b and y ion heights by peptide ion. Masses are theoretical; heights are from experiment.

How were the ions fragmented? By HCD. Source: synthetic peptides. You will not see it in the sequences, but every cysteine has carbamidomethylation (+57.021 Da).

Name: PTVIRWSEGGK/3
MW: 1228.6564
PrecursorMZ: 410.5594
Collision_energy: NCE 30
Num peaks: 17
147.113 14 y1+
199.108 9 b2+
204.134 10 y2+
261.156 24 y3+
284.184 1 b5++
298.176 1 b3+
390.198 3 y4+
410.209 3 y7++
466.751 18 y8++
477.230 4 y5+
485.261 2 b8++
516.285 46 y9++
566.809 100 y10++
663.310 6 y6+
819.411 6 y7+
932.495 12 y8+
1031.563 1 y9+

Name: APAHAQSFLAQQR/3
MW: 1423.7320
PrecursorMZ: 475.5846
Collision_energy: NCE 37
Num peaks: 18
169.097 3 b2+
175.119 18 y1+
189.100 1 b4++
288.648 2 b6++
303.178 12 y2+
332.164 2 b7++
377.193 14 b4+
431.236 29 y3+
448.230 9 b5+
502.273 100 y4+
576.289 7 b6+
615.357 49 y5+
663.321 11 b7+
762.426 6 y6+
810.389 8 b8+
849.458 6 y7+
977.516 4 y8+
1048.553 5 y9+

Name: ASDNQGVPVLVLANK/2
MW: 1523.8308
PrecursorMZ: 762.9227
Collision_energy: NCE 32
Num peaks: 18
147.113 3 y1+
159.076 5 b2+
261.156 13 y2+
274.103 4 b3+
332.193 17 y3+
388.146 13 b4+
427.279 3 y8++
445.277 38 y4+
516.205 10 b5+
544.345 14 y5+
573.226 5 b6+
657.429 13 y6+
672.295 6 b7+
756.498 2 y7+
853.551 100 y8+
952.619 6 y9+
1009.640 26 y10+
1137.699 3 y11+

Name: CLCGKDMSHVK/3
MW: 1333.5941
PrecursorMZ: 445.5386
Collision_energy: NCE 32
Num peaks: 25
147.113 50 y1+
192.124 2 y3++
235.640 2 y4++
246.181 32 y2+
274.122 30 b2+
301.160 6 y5++
310.138 1 b5++
358.673 2 y6++
367.652 6 b6++
383.240 14 y3+
422.721 7 y7++
434.153 7 b3+
451.232 21 y8++
470.272 33 y4+
531.247 100 y9++
545.217 4 b9++
587.789 22 y10++
594.752 3 b10++
601.313 22 y5+
716.340 46 y6+
734.296 7 b6+
844.435 5 y7+
901.456 14 y8+
952.369 3 b8+
1089.427 1 b9+

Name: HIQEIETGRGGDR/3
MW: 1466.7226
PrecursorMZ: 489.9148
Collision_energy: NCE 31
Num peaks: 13
175.119 12 y1+
251.150 22 b2+
359.683 10 y7++
404.189 2 y4+
424.204 1 y8++
480.746 9 y9++
508.251 3 b4+
545.268 12 y10++
609.297 100 y11++
621.336 1 b5+
647.313 4 b12++
665.839 57 y12++
750.378 2 b6+

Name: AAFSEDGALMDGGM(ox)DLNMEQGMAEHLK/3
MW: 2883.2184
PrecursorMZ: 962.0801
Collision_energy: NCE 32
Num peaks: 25
143.081 37 b2+
147.113 29 y1+
260.197 24 y2+
290.150 43 b3+
377.182 25 b4+
397.256 85 y3+
526.298 43 y4+
597.336 58 y5+
621.251 8 b6+
678.273 13 b7+
728.376 24 y6+
749.310 20 b8+
785.397 100 y7+
862.394 13 b9+
888.889 27 y16++
913.456 63 y8+
946.403 37 y17++
1011.923 32 y18++
1042.499 85 y9+
1132.494 25 y21++
1173.539 53 y10+
1190.008 14 y22++
1287.582 83 y11+
1400.666 33 y12+
1515.693 23 y13+

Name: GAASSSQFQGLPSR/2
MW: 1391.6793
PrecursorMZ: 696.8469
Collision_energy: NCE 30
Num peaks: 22
129.066 10 b2+
175.119 5 y1+
200.103 13 b3+
262.151 4 y2+
287.135 9 b4+
359.204 100 y3+
374.167 3 b5+
461.199 3 b6+
466.751 1 y8++
472.288 9 y4+
529.309 37 y5+
589.258 2 b7+
632.818 3 y12++
657.368 30 y6+
736.326 3 b8+
804.436 39 y7+
932.495 20 y8+
1019.527 36 y9+
1034.490 4 b11+
1106.559 27 y10+
1193.591 15 y11+
1264.628 4 y12+

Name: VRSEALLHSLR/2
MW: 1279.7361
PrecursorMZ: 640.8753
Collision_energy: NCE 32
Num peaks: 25
175.119 100 y1+
256.177 24 b2+
288.203 7 y2+
313.193 1 y5++
343.209 4 b3+
375.235 18 y3+
405.253 1 y7++
453.761 29 b8++
472.251 24 b4+
497.277 35 b9++
512.294 26 y4+
513.291 15 y9++
543.289 6 b5+
553.819 10 b10++
591.341 14 y10++
625.378 25 y5+
656.373 17 b6+
738.462 14 y6+
769.457 42 b7+
809.499 38 y7+
906.516 15 b8+
938.542 14 y8+
993.548 10 b9+
1025.574 74 y9+
1106.632 25 b10+

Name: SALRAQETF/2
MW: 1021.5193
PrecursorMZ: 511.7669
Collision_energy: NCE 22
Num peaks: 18
159.076 12 b2+
166.086 82 y1+
267.134 61 y2+
272.160 3 b3+
314.182 4 b6++
378.704 17 b7++
396.177 11 y3+
428.262 11 b4+
429.227 67 b8++
432.732 4 y7++
499.299 8 b5+
524.235 3 y4+
595.272 3 y5+
627.357 37 b6+
751.373 9 y6+
756.400 91 b7+
857.448 100 b8+
864.457 23 y7+

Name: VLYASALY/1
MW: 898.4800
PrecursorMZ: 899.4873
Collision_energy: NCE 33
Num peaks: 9
182.081 8 y1+
213.160 23 b2+
295.165 27 y2+
376.223 100 b3+
447.260 42 b4+
453.234 3 y4+
534.292 29 b5+
605.329 31 b6+
718.413 5 b7+

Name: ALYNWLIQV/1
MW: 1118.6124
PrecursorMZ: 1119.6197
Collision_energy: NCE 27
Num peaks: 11
185.128 3 b2+
246.145 11 y2+
348.192 4 b3+
359.229 12 y3+
462.235 21 b4+
472.313 4 y4+
648.314 87 b5+
658.392 10 y5+
761.398 100 b6+
874.482 50 b7+
1002.541 20 b8+